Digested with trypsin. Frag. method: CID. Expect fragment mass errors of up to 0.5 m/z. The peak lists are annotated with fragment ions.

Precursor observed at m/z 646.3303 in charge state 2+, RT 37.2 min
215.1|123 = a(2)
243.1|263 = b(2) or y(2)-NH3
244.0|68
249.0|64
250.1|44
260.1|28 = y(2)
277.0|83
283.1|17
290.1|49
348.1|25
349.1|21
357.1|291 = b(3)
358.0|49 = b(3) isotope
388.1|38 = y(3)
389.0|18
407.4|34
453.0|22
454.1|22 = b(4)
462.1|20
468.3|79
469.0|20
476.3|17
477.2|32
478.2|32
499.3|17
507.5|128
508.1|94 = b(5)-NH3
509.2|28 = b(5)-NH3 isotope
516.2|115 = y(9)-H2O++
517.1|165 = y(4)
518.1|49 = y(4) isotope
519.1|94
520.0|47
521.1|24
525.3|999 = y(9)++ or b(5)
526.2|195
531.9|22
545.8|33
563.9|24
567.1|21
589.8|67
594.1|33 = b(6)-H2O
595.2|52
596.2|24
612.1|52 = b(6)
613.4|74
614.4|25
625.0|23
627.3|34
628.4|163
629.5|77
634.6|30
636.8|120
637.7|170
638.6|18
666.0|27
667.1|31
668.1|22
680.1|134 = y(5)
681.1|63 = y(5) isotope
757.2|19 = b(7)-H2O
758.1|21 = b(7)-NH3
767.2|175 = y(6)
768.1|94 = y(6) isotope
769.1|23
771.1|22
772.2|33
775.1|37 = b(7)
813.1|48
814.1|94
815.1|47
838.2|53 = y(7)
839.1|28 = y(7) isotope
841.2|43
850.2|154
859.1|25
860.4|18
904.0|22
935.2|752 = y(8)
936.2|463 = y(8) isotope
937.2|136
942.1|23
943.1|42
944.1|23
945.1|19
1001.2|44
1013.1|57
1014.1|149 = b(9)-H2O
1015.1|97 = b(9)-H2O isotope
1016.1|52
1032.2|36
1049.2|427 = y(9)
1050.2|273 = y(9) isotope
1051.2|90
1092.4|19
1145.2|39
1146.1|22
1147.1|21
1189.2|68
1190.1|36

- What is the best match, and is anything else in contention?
  LENPASYEQIK
Certainty: 0.99

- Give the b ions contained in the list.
  b3, b4, b6 and b7.